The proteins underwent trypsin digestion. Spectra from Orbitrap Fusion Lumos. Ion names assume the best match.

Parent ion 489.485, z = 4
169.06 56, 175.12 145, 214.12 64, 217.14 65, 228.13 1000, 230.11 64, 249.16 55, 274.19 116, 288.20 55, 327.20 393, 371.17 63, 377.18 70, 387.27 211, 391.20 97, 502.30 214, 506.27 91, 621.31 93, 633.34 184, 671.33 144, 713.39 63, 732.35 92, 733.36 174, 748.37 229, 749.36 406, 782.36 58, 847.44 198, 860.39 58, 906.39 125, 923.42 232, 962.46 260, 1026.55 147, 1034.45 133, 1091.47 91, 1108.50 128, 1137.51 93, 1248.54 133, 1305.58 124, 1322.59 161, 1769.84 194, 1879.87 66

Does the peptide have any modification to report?
Modifications to report: none.

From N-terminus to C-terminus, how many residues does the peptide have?
It contains 17 residues.

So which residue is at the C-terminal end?
Arginine, symbol R.

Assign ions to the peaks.
- 175.12: y1
- 274.19: y2
- 387.27: y3
- 502.30: y4
- 633.34: y5
- 748.37: y6
- 847.44: y7
- 962.46: y8
- 1769.84: y15
- 1108.50: b10
- 1322.59: b12
- 169.06: b2-NH3
- 782.36: b7-NH3
- 1091.47: b10-NH3

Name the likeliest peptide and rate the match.
GQQRPMTGHDVDMDLVR
Conf.: almost certain